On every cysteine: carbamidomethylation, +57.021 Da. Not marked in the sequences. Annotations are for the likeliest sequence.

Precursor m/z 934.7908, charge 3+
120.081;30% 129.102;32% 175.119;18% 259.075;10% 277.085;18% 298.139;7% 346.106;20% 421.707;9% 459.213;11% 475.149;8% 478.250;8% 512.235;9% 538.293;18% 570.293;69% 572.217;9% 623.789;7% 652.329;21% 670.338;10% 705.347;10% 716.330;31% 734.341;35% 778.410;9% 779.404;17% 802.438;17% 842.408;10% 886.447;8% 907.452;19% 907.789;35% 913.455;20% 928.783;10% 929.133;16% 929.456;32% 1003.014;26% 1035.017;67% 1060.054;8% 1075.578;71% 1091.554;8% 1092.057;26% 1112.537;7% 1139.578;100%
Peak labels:
175.119  y1+
459.213  y3+
705.347  y5+
842.408  y6+
421.707  y6++
478.250  y7++
1139.578  y9+
570.293  y9++
779.404  y13++
886.447  y15++
1035.017  y18++
1091.554  y19++
277.085  b2+
734.341  b6+
778.410  y6-CH4SO+
1075.578  y9-CH4SO+
538.293  y9-CH4SO++
913.455  y16-NH3++
1003.014  y18-CH4SO++
259.075  b2-H2O+
346.106  b3-H2O+
475.149  b4-H2O+
670.338  b6-CH4SO+
716.330  b6-H2O+
1112.537  b10-H2O+
928.783  parent-H2O+++
298.139  internal PEA
512.235  internal PEAVD
120.081  immonium F
First choice: EM[Oxidation]SEKLPEAVDFGTLPSLHFVHM[Oxidation]R (90%)
Modified residues: oxidation on M2 and oxidation on M23
Formula: C124H192N32O38S2
Theoretical neutral mass: 2801.3517 Da
Mass error: -0.4 ppm
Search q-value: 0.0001
Measured neutral mass: 2801.351 Da
Residues the ladder does not order: E1-M2, S3-K5, P7-A9, V10-D11, F12-L15, P16-S17, F20-V21, H22-M23

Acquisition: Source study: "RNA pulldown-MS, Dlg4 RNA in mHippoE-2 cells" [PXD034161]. Source organism: Mus musculus. Conditions of this sample: strain: mHippoE-2; material: hippocampal cell line lysate; extract: RNA pulldown, streptavidin-agarose, biotin elution. Digestion was done with trypsin. What were the spectra measured on? Q Exactive HF.